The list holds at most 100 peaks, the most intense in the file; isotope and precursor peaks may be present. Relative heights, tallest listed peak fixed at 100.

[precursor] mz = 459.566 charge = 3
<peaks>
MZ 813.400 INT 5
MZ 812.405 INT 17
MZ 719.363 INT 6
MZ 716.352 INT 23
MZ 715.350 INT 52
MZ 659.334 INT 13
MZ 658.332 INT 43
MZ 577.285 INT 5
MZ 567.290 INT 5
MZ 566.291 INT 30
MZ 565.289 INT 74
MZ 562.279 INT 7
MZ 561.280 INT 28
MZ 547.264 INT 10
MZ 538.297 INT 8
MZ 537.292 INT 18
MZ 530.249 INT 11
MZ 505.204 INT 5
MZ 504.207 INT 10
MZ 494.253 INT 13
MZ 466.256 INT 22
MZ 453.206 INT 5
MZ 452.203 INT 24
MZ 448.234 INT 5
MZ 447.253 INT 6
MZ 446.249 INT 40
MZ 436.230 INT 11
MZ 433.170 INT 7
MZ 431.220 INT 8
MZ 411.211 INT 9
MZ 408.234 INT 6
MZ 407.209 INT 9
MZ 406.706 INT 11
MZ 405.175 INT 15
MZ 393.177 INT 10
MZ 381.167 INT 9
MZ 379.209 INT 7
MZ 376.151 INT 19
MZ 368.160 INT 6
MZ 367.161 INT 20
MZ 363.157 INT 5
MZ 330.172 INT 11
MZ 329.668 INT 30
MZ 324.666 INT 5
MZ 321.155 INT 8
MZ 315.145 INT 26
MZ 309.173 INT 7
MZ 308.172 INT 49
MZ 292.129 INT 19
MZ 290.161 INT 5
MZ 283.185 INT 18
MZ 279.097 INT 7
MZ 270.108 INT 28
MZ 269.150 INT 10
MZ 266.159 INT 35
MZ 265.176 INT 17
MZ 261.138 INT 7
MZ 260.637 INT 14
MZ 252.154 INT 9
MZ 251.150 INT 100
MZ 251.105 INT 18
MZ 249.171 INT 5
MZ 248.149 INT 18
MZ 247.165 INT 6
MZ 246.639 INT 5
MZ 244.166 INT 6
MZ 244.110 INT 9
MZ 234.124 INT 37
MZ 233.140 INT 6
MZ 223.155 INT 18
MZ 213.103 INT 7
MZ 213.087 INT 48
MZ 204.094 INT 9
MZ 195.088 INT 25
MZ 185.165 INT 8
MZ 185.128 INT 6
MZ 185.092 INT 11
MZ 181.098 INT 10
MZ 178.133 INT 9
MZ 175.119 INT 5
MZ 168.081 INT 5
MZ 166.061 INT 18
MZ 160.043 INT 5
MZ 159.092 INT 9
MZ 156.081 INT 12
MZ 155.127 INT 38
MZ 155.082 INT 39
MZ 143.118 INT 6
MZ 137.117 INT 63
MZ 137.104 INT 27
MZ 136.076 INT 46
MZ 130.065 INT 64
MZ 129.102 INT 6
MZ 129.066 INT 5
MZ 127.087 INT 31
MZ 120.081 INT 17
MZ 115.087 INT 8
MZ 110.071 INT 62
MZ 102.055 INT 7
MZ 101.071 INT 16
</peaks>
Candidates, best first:
1. LHGWAPGPDYQK(+8.01) [99%]
Modified residues: a heavy SILAC label on K12
Formula: C58[13C]6H89N15[15N]2O17
Calculated mass: 1375.6764 Da
Matched intensity: 74%
Cleavages seen: 10 of 11
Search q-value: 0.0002
Organism: Homo sapiens
Residues the ladder does not order: L1-H2
Annotated peaks:
mz,ion
101.071,imm Q
110.071,imm H
127.087,int. PG-CO
136.076,imm Y
137.117,y1-H2O
155.082,int. PG
155.127,y1
159.092,imm W
185.092,int. PD-CO
195.088,int. HG
213.087,int. PD
223.155,a2
233.140,b2-H2O
244.110,int. GW
251.105,int. DY-CO
251.150,b2
252.154,b2+i
265.176,y2-H2O
266.159,y2-NH3
270.108,int. GPD
279.097,int. DY
283.185,y2
290.161,b3-H2O
292.129,int. YQ
308.172,b3
309.173,b3+i
315.145,int. GWA
321.155,y5-NH3²⁺
329.668,y5²⁺
330.172,y5²⁺+i
367.161,int. PGPD
376.151,int. PDY
381.167,int. HGW
406.706,y7²⁺
407.209,y7²⁺+i
433.170,int. GPDY
446.249,y3
447.253,y3+i
452.203,int. HGWA
453.206,int. HGWA+i
466.256,a4
494.253,b4
504.207,int. PDYQ
537.292,a5
538.297,a5+i
561.280,y4
562.279,y4+i
565.289,b5
566.291,b5+i
567.290,b5+2i
658.332,y5
659.334,y5+i
715.350,y6
716.352,y6+i
719.363,b7
812.405,y7

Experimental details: The sample derives from Homo sapiens. Sample details: strain: HEK293; material: cells; extract: streptavidin pulldown; silac mix: light naive cells vs heavy SBP-tagged eIF4A1-expressing cells. Protein cleavage by trypsin. The measurements were made on Q Exactive.